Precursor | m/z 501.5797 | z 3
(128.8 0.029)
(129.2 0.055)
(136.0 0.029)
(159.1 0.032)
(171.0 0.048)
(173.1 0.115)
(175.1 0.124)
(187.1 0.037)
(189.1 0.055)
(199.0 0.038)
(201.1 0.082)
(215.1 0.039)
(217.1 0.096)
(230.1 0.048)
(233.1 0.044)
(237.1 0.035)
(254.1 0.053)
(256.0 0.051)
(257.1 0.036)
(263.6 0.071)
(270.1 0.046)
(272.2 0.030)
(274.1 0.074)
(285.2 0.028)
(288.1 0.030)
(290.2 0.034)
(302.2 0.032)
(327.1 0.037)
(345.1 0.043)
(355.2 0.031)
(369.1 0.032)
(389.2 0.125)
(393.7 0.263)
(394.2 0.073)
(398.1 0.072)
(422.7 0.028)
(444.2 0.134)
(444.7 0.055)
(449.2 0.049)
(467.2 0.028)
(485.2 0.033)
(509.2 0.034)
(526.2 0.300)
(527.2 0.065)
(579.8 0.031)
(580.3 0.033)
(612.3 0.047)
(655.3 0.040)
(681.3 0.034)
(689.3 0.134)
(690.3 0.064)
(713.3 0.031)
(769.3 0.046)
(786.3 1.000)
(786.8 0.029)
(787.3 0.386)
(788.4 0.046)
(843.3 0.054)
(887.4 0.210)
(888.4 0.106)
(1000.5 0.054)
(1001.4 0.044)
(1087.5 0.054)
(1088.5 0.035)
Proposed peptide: GATDASLTPYHVDR
Chance of being right: 0.99
Alternatives: none
Monoisotopic mass: 1501.7161 Da
Matched intensity: 62%
Bonds covered: 11 of 13
Taxon: Trichodesmium erythraeum
Neutral mass: 1501.717 Da
Stretches of unproven order: G1-T3
Annotation: 175.1 (y_1); 290.2 (y_2); 389.2 (y_3); 526.2 (y_4); 263.6 (y_4++); 689.3 (y_5); 786.3 (y_6); 393.7 (y_6++); 887.4 (y_7); 444.2 (y_7++); 1000.5 (y_8); 1087.5 (y_9); 579.8 (y_10++); 230.1 (b_3); 345.1 (b_4); 173.1 (b_4++); 272.2 (y_2-H2O); 509.2 (y_4-NH3); 769.3 (y_6-NH3); 327.1 (b_4-H2O); 398.1 (b_5-H2O); 485.2 (b_6-H2O); 136.0 (Y immonium); 527.2 (y_4 13C); 690.3 (y_5 13C); 888.4 (y_7 13C); 1088.5 (y_9 13C)

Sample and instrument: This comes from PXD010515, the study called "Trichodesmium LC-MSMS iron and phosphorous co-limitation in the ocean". Sample organism: Trichodesmium erythraeum IMS101. Sample details: strain: IMS101. The peptides come from proteins digested with trypsin. MS used: Orbitrap Fusion. Expect fragment mass errors of up to 0.5 m/z.